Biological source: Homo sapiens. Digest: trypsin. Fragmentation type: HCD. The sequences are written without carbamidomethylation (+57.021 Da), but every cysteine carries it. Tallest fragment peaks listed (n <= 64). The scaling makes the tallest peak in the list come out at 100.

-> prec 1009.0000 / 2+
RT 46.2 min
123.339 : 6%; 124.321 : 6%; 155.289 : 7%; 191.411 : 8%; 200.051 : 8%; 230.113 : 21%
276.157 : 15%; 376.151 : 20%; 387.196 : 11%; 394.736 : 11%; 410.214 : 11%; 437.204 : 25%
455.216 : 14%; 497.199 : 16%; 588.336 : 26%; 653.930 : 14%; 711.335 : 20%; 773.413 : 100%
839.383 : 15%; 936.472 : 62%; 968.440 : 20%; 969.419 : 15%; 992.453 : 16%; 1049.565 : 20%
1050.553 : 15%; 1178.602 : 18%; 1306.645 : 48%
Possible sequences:
  [Gln->pyro-Glu]-QELTQQQELYGQALQEK (firm)
Calculated mass: 2015.9800 Da
Precursor mass error: +2.7 ppm
Explained intensity: 71%
Protein: Coiled-coil alpha-helical rod protein 1 (CCHCR1, Q8TD31)
Location: 588-604
Taxon: Homo sapiens
Observed mass: 2015.985 Da
What each peak is: 276.157 [y2], 588.336 [y5], 773.413 [y7], 936.472 [y8], 1049.565 [y9], 1178.602 [y10], 1306.645 [y11], 455.216 [b4], 711.335 [b6], 839.383 [b7], 968.440 [b8], 437.204 [b4-H2O], 230.113 [int TQ]